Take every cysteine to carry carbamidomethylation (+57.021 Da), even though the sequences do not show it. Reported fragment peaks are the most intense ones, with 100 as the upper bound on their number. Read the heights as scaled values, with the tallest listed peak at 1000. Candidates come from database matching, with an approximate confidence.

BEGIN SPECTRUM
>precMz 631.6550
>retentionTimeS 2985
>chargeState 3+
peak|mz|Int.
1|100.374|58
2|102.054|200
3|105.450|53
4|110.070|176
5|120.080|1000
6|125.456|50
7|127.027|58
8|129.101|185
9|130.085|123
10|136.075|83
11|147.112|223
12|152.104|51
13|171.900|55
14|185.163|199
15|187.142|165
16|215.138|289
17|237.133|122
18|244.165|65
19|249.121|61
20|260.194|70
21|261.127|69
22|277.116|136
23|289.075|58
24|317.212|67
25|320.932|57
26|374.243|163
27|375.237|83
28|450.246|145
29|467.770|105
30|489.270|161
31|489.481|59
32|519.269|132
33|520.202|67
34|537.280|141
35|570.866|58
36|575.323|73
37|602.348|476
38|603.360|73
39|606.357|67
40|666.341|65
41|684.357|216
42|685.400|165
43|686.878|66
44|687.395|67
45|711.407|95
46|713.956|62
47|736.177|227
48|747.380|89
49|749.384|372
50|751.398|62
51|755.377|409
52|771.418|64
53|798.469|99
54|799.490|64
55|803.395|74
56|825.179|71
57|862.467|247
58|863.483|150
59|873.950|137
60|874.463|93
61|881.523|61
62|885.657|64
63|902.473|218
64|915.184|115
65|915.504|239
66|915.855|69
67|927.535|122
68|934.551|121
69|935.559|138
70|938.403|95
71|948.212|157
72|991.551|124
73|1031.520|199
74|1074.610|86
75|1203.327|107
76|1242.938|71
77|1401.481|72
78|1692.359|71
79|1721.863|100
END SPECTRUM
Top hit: VHNVSFAFELM(ox)LDGGLK (confidence 0.99)
Error: -3.7 ppm; Share of listed intensity explained: 48%; Bond coverage: 13 of 16; Neutral mass: 1891.943 Da
Annotation:
Imm-E 102.054
Imm-H 110.070
Imm-F 120.080
y1-H2O+ 129.101
y1-NH3+ 130.085
y1+ 147.112
b2+ 237.133
int FE-CO 249.121
y2+ 260.194
int LM(ox) 261.127
int FE 277.116
y3+ 317.212
y4+ 374.243
b4+ 450.246
y5+ 489.270
b5-H2O+ 519.269
b5+ 537.280
y6+ 602.348
b6-H2O+ 666.341
b6+ 684.357
y7+ 749.384
b7+ 755.377
y8-CH4SO+ 798.469
y8+ 862.467

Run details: Source species: Homo sapiens. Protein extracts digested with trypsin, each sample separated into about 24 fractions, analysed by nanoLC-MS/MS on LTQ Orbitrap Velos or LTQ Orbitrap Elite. Proteins were proteolysed with trypsin. Spectra were acquired by HCD fragmentation.